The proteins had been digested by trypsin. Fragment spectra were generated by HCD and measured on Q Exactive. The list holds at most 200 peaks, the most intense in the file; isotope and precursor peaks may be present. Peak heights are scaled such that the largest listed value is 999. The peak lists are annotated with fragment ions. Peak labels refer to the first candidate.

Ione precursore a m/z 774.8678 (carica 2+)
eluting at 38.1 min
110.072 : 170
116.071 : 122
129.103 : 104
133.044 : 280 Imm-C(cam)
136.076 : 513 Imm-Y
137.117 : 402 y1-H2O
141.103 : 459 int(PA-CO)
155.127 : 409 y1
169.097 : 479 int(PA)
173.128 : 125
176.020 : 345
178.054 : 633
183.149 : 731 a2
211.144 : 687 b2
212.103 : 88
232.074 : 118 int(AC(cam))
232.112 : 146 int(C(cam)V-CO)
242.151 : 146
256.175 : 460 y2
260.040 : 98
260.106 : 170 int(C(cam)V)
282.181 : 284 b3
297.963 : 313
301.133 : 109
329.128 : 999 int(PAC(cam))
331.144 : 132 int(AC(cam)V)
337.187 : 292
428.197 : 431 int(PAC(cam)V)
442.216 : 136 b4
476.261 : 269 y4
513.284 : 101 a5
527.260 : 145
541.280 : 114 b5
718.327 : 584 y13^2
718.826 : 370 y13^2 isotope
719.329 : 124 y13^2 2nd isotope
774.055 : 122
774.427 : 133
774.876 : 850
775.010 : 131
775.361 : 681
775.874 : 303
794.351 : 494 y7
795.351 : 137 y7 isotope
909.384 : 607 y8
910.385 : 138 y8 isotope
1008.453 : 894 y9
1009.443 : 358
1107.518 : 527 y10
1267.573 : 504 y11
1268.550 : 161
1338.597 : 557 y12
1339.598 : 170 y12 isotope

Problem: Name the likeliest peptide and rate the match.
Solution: LPAC(cam)VVDC(cam)GTGYTK(+8)
Estimated confidence: high

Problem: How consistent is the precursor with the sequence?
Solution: Theoretical m/z = 774.8675, thus error = +0.5 ppm.

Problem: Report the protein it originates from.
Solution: Actin-related protein 3 (ACTR3, P61158, Homo sapiens), residues 5 to 18.

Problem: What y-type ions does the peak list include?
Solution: y1, y2, y4, y7, y8, y9, y10, y11, y12 and y13.

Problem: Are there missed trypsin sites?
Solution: Missed cleavages: none.